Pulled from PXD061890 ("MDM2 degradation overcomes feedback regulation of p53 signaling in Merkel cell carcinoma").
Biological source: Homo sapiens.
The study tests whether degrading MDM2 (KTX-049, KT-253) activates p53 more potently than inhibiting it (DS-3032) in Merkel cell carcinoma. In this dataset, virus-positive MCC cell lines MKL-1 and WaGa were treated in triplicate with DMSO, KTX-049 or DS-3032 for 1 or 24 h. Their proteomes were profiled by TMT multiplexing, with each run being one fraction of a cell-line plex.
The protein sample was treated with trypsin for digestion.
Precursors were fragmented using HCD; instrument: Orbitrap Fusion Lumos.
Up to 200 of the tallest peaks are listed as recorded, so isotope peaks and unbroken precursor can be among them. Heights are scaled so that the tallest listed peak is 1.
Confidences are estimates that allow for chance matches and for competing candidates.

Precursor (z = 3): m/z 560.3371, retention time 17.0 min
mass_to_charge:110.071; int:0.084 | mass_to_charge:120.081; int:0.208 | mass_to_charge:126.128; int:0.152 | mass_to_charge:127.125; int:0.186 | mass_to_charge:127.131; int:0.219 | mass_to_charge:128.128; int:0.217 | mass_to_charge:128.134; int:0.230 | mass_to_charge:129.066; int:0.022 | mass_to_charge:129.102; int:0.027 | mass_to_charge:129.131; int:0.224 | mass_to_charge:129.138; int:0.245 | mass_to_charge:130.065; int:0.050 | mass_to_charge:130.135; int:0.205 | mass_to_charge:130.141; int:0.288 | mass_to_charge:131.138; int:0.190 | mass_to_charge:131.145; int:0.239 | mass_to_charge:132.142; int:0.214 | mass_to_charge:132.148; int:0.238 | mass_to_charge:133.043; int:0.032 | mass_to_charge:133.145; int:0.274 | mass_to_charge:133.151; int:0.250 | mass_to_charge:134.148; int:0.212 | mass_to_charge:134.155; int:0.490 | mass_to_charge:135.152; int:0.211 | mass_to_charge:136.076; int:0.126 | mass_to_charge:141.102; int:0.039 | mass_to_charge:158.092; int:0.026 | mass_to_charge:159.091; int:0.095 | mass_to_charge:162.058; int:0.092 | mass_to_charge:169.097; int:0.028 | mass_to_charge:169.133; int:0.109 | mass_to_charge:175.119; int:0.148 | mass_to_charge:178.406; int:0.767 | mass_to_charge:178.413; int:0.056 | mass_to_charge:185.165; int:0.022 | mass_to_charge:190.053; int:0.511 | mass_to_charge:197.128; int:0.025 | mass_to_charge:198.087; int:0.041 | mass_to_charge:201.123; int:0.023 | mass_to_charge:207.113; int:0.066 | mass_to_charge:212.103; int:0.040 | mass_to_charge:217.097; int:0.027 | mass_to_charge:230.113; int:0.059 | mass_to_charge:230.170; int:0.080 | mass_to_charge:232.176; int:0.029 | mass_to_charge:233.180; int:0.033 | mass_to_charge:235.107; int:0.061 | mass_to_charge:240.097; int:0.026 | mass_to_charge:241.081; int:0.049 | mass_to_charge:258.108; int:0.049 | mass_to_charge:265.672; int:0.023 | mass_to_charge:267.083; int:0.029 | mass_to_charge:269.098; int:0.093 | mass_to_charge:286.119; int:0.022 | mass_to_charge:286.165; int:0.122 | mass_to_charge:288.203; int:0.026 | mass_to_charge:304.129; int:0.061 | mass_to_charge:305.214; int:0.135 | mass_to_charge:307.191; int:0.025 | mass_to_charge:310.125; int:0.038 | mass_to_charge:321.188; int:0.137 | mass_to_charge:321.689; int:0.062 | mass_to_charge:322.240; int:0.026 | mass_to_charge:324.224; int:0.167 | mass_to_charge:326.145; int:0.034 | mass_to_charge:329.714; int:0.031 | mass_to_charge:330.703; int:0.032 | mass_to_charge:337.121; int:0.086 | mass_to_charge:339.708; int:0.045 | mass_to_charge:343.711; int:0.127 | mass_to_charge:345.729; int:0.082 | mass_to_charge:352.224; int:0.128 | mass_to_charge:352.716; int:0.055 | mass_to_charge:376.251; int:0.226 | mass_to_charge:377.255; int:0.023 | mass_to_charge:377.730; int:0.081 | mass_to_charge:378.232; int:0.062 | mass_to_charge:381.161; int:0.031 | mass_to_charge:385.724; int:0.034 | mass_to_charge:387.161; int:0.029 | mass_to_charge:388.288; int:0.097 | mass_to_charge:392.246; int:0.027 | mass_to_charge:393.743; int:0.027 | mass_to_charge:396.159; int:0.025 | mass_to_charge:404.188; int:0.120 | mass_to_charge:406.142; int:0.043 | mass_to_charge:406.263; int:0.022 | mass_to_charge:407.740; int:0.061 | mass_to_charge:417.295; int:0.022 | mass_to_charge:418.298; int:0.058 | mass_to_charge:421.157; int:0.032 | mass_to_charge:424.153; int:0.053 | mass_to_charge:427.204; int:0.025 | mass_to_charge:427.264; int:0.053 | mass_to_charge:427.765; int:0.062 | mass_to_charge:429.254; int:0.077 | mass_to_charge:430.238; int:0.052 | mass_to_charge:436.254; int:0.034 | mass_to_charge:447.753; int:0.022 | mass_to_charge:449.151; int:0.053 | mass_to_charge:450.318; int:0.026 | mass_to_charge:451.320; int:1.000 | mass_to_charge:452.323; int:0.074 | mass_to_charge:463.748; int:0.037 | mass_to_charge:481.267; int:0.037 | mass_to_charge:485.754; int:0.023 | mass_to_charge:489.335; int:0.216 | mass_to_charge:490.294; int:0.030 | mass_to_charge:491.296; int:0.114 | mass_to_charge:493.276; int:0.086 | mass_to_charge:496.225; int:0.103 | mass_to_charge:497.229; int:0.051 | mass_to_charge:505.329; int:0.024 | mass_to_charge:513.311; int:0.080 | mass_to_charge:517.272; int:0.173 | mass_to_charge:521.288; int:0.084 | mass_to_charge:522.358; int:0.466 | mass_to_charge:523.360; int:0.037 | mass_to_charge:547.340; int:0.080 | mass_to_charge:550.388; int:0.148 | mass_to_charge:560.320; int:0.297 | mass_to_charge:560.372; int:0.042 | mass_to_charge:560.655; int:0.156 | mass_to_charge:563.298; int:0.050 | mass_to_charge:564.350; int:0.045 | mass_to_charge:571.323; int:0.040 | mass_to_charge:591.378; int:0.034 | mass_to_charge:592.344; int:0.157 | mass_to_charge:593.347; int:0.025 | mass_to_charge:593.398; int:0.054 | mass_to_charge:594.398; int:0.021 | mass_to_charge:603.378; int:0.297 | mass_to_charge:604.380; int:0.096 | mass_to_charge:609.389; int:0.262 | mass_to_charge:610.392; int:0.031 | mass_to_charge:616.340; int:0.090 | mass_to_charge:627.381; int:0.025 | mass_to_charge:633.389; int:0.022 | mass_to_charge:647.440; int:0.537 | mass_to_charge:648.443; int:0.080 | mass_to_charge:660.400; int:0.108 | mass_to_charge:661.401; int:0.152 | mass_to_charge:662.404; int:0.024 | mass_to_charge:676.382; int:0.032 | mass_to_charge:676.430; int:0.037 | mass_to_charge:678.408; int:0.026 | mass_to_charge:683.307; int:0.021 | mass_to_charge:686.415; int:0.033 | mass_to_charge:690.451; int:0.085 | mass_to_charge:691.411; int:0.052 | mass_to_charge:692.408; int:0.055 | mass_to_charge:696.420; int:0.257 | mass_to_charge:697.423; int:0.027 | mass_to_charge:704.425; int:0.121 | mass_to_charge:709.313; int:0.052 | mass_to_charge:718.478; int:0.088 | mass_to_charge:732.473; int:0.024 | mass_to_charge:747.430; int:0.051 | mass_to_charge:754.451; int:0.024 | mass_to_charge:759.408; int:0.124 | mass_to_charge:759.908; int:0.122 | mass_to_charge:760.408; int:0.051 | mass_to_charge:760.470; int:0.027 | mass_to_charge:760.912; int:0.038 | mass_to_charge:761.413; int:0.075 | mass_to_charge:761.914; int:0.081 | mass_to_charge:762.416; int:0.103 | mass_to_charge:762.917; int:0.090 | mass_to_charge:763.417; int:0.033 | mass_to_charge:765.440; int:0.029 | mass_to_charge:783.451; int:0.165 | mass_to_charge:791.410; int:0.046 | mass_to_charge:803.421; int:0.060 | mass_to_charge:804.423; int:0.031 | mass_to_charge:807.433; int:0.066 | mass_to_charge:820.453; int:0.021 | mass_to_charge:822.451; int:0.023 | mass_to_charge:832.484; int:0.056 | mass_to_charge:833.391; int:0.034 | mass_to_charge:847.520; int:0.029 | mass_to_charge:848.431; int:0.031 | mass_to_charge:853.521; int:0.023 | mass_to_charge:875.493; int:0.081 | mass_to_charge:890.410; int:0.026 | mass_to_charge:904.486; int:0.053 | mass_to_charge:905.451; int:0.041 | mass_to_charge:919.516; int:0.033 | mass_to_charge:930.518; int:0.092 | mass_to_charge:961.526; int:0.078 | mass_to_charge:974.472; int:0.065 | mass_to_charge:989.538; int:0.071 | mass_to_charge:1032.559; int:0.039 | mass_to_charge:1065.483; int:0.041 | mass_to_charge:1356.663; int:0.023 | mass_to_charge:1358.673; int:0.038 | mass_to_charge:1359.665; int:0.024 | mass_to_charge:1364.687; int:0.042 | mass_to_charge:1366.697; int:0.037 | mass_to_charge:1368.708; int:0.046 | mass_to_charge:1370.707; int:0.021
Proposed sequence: [TMTpro]-AINTQEAPVK[TMTpro] (99%)
Chemical formula: C62[13C]14H129N15[15N]4O22
Monoisotopic mass: 1677.9911 Da
Matched intensity: 41%
Backbone bonds with an ion: 9 of 9
Protein: Huntingtin-interacting protein 1-related protein (HIP1R, O75146)
Position in protein: 38-47
Protein's organism: Homo sapiens
Observed mass: 1677.989 Da
Order not shown by the fragments: none
Peak labels:
126.128	reporter ion
127.125	reporter ion
127.131	reporter ion
128.128	reporter ion
128.134	reporter ion
129.131	reporter ion
129.138	reporter ion
130.135	reporter ion
130.141	reporter ion
131.138	reporter ion
131.145	reporter ion
132.142	reporter ion
132.148	reporter ion
133.145	reporter ion
133.151	reporter ion
134.148	reporter ion
134.155	reporter ion
135.152	reporter ion
305.214	intact tag
324.224	y3^2
376.251	b1
377.255	b1 iso1
451.320	y1
452.323	y1 iso1
489.335	b2
550.388	y2
603.378	b3
604.380	b3 iso1
647.440	y3
648.443	y3 iso1
676.430	a4
686.415	b4-H2O
704.425	b4
718.478	y4
832.484	b5
847.520	y5
961.526	b6
1032.559	b7